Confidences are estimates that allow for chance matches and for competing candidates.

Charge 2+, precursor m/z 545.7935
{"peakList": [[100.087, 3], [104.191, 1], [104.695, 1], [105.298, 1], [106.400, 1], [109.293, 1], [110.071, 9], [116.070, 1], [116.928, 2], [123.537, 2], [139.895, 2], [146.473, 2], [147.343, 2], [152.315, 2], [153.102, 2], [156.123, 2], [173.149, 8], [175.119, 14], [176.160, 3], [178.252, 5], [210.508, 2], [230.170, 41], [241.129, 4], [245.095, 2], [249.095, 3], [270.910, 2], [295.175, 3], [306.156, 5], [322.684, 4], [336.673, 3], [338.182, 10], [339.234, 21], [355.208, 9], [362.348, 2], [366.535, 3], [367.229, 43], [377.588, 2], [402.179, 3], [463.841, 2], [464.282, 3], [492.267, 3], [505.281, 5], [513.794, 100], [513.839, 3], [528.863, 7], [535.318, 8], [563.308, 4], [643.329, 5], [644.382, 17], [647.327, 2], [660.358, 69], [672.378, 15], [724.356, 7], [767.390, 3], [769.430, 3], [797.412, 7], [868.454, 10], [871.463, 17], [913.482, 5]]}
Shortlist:
- [TMT6plex]-HPAHPM[Oxidation]R (0.99)
Share of listed intensity explained: 72%; Cleavages seen: 6 of 6; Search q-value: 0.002; Organism: Homo sapiens; Measured neutral mass: 1089.572 Da; Residues whose order the peaks leave open: none
Fragment matches:
imm. H: 110.071
y1: 175.119
whole tag: 230.170
int. PAH: 306.156
a1: 339.234
y3-CH4SO: 355.208
b1: 367.229
y3-NH3: 402.179
b2: 464.282
y4-CH4SO: 492.267
p-CH4SO^2: 513.794
b3: 535.318
y5-CH4SO: 563.308
a4: 644.382
y6-CH4SO: 660.358
b4: 672.378
y6: 724.356
b5: 769.430

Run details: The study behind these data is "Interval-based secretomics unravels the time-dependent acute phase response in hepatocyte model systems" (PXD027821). The sample comes from Homo sapiens. The study measures time-resolved protein secretion of the hepatocyte cell lines HepG2 and HepaRG after acute-phase stimulation with IL1b or IL6, using short serum-free collection windows over several days. It also tests ADAM and matrix metalloprotease inhibitors, such as TAPI-0, for their effect on cell surface shedding. Samples were multiplexed with TMT labels. The sample: material: secretome (cell culture supernatant). Proteins were digested with trypsin. Instrument for these spectra: Q Exactive.